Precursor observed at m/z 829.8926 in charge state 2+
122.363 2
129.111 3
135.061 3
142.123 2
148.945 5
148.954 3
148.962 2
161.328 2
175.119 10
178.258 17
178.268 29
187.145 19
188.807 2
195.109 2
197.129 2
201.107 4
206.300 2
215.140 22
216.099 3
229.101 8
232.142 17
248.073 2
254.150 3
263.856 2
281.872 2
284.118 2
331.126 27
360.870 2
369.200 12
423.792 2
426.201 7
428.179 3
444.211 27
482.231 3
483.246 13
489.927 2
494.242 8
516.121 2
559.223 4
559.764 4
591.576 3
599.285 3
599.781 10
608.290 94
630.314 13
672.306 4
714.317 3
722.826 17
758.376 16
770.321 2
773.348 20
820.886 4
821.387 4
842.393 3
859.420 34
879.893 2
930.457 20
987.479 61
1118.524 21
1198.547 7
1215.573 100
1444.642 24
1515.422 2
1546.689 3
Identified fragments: 175.119 (y1 +R), 232.142 (y2 +G), 369.200 (y3 +H), 483.246 (y4 +N), 630.314 (y5 +F), 758.376 (y6 +Q), 859.420 (y7 +T), 930.457 (y8 +A), 987.479 (y9 +G), 494.242 (y9²⁺), 1118.524 (y10 +M), 559.764 (y10²⁺), 1215.573 (y11 +P), 608.290 (y11²⁺), 1444.642 (y14 +GGD), 722.826 (y14²⁺), 773.348 (y15²⁺ +T), 215.140 (b2 +IT), 444.211 (b5 +GGD), 672.306 (b7 +PM), 842.393 (y7-NH3), 1198.547 (y11-NH3), 599.285 (y11-H2O²⁺), 599.781 (y11-NH3²⁺), 197.129 (b2-H2O), 254.150 (b3-H2O), 426.201 (b5-H2O), 187.145 (a2), 820.886 (parent-H2O²⁺), 821.387 (parent-NH3²⁺), 201.107 (int. PM-CO), 216.099 (int. TGG), 229.101 (int. PM), 331.126 (int. TGGD)
Sequence: ITGGDPMGATQFNHGR (99%)
PTMs: none | Calculated monoisotopic mass: 1657.7631 Da | Matched intensity: 85% | Backbone bonds with an ion: 13 of 15 | Protein match: Probable sugar-binding periplasmic protein (RHE_CH02461, Q2K7E8) | Taxon: Rhizobium etli | Precursor neutral mass: 1657.771 Da | Order not fixed by the main ion series: G3-D5

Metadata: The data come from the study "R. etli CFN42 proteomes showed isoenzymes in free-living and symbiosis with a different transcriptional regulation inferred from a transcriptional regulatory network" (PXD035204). Sample origin: Rhizobium etli CFN 42. The sample: strain: CFN42; material: bacteroids from root nodules; setting: symbiosis with Phaseolus vulgaris; time: 18 days post-inoculation. Protein cleavage by trypsin. Acquisition details: instrument LTQ, fragmentation HCD.